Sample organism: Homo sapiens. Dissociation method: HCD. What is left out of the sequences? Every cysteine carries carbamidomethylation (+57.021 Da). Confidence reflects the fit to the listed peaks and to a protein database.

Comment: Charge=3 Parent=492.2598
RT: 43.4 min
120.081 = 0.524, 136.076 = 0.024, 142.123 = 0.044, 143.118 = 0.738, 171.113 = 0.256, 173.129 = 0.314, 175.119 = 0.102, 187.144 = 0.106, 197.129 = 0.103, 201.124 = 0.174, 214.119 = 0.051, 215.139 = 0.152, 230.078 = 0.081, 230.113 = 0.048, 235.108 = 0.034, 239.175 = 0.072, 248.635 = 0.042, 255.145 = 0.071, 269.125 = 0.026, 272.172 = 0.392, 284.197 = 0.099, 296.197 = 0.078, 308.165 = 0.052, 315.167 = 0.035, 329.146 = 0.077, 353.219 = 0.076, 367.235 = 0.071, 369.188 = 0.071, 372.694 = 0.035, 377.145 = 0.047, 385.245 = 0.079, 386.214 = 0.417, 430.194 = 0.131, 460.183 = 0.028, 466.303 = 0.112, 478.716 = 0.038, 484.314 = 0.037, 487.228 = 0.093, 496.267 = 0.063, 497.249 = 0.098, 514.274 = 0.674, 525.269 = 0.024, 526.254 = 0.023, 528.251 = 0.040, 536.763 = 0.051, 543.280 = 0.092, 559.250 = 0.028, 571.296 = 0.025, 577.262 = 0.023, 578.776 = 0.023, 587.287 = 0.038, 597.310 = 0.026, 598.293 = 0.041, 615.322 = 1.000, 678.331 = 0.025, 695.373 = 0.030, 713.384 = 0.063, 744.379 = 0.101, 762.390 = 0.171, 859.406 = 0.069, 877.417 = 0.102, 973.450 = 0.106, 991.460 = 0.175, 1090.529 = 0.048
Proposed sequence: GLITVNDFTQNPR
Conf.: toss-up, 50%
Alternative assignments: GIITVNDFTQNPR [toss-up, 50%]
The I/L forms fit the peaks equally well.
Labelled peaks (best match):
- immonium F, 120.08
- a(2), 143.12
- b(2), 171.11
- internal TV-CO, 173.13
- y(1), 175.12
- internal IT-CO, 187.14
- internal IT-H2O, 197.13
- internal TV, 201.12
- internal VN, 214.12
- internal IT, 215.14
- internal ND, 230.08
- internal TQ, 230.11
- y(2)-NH3, 255.15
- y(2), 272.17
- b(3), 284.20
- y(5)++, 308.17
- internal TVN, 315.17
- internal VND, 329.15
- b(4)-H2O, 367.24
- y(3)-NH3, 369.19
- y(6)-H2O++, 372.69
- internal NDF, 377.15
- b(4), 385.25
- y(3), 386.21
- internal TVND, 430.19
- b(5)-H2O, 466.30
- b(5), 484.31
- y(8)-H2O++, 487.23
- y(4)-H2O, 496.27
- y(4)-NH3, 497.25
- y(4), 514.27
- y(9)-H2O++, 536.76
- y(10)-H2O++, 587.29
- y(5)-H2O, 597.31
- y(5)-NH3, 598.29
- y(5), 615.32
- b(7)-H2O, 695.37
- b(7), 713.38
- y(6)-H2O, 744.38
- y(6), 762.39
- y(7)-H2O, 859.41
- y(7), 877.42
- y(8)-H2O, 973.45
- y(8), 991.46
- y(9), 1090.53